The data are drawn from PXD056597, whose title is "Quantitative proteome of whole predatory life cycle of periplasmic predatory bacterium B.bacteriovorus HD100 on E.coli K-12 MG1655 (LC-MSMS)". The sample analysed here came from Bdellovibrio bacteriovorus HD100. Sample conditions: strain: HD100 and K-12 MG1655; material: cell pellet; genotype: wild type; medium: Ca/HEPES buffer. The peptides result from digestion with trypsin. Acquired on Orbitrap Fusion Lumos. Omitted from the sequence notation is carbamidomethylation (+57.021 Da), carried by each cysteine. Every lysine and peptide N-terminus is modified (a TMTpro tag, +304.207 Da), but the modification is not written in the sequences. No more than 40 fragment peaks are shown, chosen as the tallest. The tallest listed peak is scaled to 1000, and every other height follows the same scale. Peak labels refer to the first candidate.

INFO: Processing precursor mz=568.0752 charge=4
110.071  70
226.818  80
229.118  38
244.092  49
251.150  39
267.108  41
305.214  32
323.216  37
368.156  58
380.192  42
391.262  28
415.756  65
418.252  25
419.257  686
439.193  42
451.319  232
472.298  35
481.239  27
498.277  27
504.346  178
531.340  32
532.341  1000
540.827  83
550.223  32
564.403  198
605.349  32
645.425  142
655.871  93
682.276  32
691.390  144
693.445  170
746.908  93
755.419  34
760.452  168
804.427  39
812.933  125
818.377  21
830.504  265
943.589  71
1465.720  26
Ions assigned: b2 = 532.34; b1 = 419.26; y4 = 830.50; y1 = 451.32; y2 = 564.40; a2 = 504.35; y3 = 693.45; b4 = 760.45; y9^2+ = 691.39; b3 = 645.43; y11^2+ = 812.93; y10-NH3^2+ = 746.91; y8^2+ = 655.87; y6^2+ = 540.83; y5 = 943.59; immonium H = 110.07; y4^2+ = 415.76; internal-TEH = 368.16; internal-DQ = 244.09; internal-EHL = 380.19; internal-ATEH = 439.19; internal-EH = 267.11; internal-HL = 251.15; y11-NH3^2+ = 804.43; internal-LD = 229.12; y5^2+ = 472.30; y10^2+ = 755.42; whole tag = 305.21; y7^2+ = 605.35; a1 = 391.26; internal-TEHL = 481.24
Candidate sequences:
  NLLDQATEHLHELK [99%]
Mods: only the fixed ones | Calculated mass: 2268.2723 Da | Share of listed intensity explained: 93% | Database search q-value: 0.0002 | Source protein: Restriction endonuclease type I HsdR N-terminal domain-containing protein (Bd2673, Q6MJU5) | Position in protein: 13-26 | Taxon: Bdellovibrio bacteriovorus | Precursor neutral mass: 2268.272 Da | Residues the ladder does not order: none